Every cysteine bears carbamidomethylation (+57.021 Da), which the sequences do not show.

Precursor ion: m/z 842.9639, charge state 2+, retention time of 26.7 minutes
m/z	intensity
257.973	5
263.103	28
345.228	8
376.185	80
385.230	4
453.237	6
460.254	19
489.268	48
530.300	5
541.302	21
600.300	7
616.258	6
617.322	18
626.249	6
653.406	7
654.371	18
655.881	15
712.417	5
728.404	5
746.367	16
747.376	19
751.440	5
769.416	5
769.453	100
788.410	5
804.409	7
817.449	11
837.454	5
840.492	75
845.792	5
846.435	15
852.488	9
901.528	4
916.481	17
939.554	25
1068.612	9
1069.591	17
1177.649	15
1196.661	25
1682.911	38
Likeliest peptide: DFIIQEVAPLVDAVR
Confidence: almost certain, 99%
Modified residues: none | Chemical formula: C77H125N19O23 | Intensity explained: 68% | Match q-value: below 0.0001 | Protein's organism: Akkermansia muciniphila | Neutral mass: 1683.913 Da | Order taken from the database: D1-F2, P9-V11, A13-R15
Assignments:
- 345.23: y3
- 460.25: y4
- 769.45: y7
- 385.23: y7++
- 840.49: y8
- 939.55: y9
- 1068.61: y10
- 1196.66: y11
- 263.10: b2
- 376.19: b3
- 489.27: b4
- 617.32: b5
- 746.37: b6
- 916.48: b8
- 541.30: y5-H2O
- 751.44: y7-H2O
- 600.30: b5-NH3

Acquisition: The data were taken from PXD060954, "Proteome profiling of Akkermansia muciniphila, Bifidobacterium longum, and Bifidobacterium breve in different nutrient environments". The origin of the sample is Akkermansia muciniphila ATCC BAA-835. Sample details: strain: ATCC BAA-835; treatment: monoculture; medium: BHI base medium; material: cell pellet; time: 24 h. The digestion used trypsin. Instrument of acquisition: timsTOF Pro.